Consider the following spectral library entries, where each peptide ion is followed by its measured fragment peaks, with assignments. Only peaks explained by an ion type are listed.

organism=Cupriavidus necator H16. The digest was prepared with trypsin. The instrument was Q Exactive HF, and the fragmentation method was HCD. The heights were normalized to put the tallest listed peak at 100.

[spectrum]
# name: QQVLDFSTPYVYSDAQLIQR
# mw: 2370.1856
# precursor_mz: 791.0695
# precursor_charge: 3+
ProductMz | rel. int. | label
175.119 | 16 | y1
233.129 | 31 | int PY-28
240.098 | 10 | b2-17
257.125 | 8 | b2
261.124 | 37 | int PY
303.178 | 19 | y2
328.186 | 6 | int VLD
339.166 | 19 | b3-17
356.193 | 7 | b3
360.192 | 17 | int PYV
416.262 | 19 | y3
452.251 | 7 | b4-17
529.346 | 17 | y4
566.293 | 8 | b5-18
567.276 | 12 | b5-17
584.305 | 7 | b5
657.405 | 17 | y5
714.348 | 6 | b6-17
726.878 | 8 | y12^2+
728.441 | 36 | y6
731.372 | 8 | b6
800.393 | 6 | b7-18
843.469 | 33 | y7
901.442 | 24 | b8-18
919.453 | 14 | b8
930.501 | 74 | y8
1076.545 | 6 | y9-17
1093.564 | 100 | y9
1161.559 | 6 | b10-18
1179.568 | 6 | b10
1192.633 | 29 | y10
1355.698 | 12 | y11
1452.751 | 15 | y12
Conf.: 0.99

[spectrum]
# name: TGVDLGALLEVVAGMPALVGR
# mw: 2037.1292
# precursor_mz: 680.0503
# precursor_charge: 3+
ProductMz | rel. int. | label
159.076 | 3 | b2
169.097 | 5 | int PA
171.113 | 4 | int LG
175.119 | 5 | y1
228.134 | 7 | int VAG
232.140 | 6 | y2
243.134 | 5 | int LE
258.145 | 3 | b3
282.181 | 4 | int PAL
306.695 | 24 | y6^2+
331.209 | 5 | y3
373.172 | 6 | b4
444.293 | 7 | y4
486.255 | 5 | b5
515.330 | 7 | y5
596.304 | 4 | b7-18
612.383 | 100 | y6
614.315 | 8 | b7
699.406 | 3 | a8
709.388 | 6 | b8-18
727.398 | 17 | b8
743.423 | 14 | y7
800.445 | 84 | y8
822.473 | 4 | b9-18
840.483 | 14 | b9
871.482 | 58 | y9
951.516 | 8 | b10-18
969.525 | 39 | b10
1050.582 | 5 | b11-18
1068.594 | 21 | b11
1198.662 | 4 | y12
Conf.: 0.99